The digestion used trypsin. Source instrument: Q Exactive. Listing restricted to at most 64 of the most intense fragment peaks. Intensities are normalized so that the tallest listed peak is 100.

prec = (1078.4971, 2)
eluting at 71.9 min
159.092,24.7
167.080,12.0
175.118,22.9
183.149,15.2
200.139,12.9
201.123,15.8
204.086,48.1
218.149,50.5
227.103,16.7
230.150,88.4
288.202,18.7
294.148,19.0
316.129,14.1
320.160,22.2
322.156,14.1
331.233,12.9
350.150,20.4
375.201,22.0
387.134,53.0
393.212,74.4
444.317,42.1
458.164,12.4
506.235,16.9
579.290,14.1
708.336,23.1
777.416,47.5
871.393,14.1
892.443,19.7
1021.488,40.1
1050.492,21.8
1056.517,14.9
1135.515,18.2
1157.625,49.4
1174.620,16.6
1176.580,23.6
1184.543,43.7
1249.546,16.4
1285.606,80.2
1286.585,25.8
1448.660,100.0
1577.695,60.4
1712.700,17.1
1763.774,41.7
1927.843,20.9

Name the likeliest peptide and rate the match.
TKYWEYTYEDSMDLIAK (0.99)

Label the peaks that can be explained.
ion	m/z
W immonium	159.092
y2-H2O	200.139
y2-NH3	201.123
y2	218.149
b2	230.150
internal WE	316.129
internal YW-CO	322.156
y3	331.233
internal YW	350.150
b3-H2O	375.201
b3	393.212
y4	444.317
b4	579.290
b5	708.336
y7	777.416
b6	871.393
y8	892.443
y9	1021.488
b8	1135.515
y10	1184.543
y11	1285.606
y12	1448.660
y13	1577.695
b13	1712.700
y14	1763.774

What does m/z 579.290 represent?
It is b4 at m/z 579.290: the first 4 residues (TKYW), charge 1+.

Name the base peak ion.
m/z 1448.660 is y12: the last 12 residues (YTYEDSMDLIAK), charge 1+.